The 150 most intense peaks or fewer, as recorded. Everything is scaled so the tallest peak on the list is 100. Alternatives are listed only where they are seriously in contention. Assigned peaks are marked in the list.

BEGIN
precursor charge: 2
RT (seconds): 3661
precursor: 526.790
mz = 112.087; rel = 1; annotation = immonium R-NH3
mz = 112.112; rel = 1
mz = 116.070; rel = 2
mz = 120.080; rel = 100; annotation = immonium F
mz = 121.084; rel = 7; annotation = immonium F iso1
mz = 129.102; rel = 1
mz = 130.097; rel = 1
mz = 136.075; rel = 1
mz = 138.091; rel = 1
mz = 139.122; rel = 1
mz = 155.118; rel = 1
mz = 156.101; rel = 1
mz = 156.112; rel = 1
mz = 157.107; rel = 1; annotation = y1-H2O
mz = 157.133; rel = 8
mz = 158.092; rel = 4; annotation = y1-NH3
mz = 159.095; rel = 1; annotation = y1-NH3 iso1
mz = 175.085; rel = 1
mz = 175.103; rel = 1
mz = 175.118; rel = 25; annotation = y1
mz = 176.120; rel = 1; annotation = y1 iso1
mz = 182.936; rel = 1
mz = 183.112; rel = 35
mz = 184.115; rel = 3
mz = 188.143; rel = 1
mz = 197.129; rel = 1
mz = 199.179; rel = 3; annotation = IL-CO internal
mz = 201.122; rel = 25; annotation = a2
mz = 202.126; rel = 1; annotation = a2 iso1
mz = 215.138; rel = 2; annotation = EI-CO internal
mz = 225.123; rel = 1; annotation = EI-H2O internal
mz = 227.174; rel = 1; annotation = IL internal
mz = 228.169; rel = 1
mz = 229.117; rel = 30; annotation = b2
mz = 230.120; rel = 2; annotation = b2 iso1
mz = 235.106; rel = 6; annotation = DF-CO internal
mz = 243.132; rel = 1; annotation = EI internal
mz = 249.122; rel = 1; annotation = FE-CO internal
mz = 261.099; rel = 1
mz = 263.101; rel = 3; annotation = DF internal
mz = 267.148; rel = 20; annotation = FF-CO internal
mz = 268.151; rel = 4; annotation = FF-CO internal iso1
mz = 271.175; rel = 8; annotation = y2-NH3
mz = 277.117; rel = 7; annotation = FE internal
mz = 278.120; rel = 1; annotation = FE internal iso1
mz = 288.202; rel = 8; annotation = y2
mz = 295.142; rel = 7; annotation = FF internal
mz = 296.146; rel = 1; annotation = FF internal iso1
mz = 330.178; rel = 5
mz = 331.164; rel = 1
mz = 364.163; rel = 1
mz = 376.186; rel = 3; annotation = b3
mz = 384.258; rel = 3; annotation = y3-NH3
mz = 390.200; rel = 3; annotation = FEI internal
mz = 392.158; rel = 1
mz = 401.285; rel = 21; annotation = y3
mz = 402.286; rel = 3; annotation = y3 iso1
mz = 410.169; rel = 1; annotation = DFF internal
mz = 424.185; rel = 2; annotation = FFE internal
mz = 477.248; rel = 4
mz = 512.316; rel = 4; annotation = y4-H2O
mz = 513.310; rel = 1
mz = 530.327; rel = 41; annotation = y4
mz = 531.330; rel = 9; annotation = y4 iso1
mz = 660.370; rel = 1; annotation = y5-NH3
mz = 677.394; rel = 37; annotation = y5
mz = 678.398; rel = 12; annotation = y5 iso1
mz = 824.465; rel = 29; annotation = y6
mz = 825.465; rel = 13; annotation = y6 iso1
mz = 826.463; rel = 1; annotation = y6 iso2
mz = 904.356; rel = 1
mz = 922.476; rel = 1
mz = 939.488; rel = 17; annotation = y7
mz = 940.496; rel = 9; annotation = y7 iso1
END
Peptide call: LDFFEILR 0.99
Modifications: none; Matched intensity: 86%; Source protein: CCR4-NOT transcription complex subunit 7 (CNOT7, Q9UIV1); Measured neutral mass: 1051.565 Da; Residues whose order the peaks leave open: none

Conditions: Sampled organism(s): Homo sapiens. The spectra were recorded with HCD fragmentation.